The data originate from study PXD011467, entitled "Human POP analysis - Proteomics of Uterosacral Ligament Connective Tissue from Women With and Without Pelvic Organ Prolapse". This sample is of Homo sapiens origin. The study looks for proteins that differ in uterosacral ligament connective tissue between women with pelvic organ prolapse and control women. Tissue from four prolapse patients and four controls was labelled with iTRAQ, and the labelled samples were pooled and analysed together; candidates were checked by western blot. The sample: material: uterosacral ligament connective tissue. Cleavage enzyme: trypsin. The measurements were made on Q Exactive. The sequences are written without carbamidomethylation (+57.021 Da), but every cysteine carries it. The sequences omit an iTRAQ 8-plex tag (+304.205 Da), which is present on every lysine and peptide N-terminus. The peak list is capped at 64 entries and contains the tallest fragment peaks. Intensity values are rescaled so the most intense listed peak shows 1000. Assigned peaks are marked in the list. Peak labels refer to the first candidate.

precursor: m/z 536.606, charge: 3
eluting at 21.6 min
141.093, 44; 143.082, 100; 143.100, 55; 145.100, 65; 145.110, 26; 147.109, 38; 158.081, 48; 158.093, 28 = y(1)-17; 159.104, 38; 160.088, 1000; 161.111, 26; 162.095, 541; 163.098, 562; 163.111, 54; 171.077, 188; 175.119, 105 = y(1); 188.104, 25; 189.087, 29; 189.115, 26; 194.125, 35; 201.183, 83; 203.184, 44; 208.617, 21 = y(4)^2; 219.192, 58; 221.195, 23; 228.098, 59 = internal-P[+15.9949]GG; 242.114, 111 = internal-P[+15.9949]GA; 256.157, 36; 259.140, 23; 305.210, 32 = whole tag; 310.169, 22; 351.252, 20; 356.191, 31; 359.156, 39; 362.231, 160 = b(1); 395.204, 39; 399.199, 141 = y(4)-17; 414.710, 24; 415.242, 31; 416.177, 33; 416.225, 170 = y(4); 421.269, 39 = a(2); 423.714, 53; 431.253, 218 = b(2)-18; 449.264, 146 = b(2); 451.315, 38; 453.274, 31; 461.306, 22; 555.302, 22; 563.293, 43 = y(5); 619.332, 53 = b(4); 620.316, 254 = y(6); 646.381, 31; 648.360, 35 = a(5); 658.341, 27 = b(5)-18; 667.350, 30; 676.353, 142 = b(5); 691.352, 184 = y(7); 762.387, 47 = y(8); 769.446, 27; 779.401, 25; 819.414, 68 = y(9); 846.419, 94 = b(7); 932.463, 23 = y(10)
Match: GSP[+15.9949]GGP[+15.9949]GAAGFP[+15.9949]GAR
Match confidence: favoured, 75%
Alternative assignments: anything else - outside chance, 25%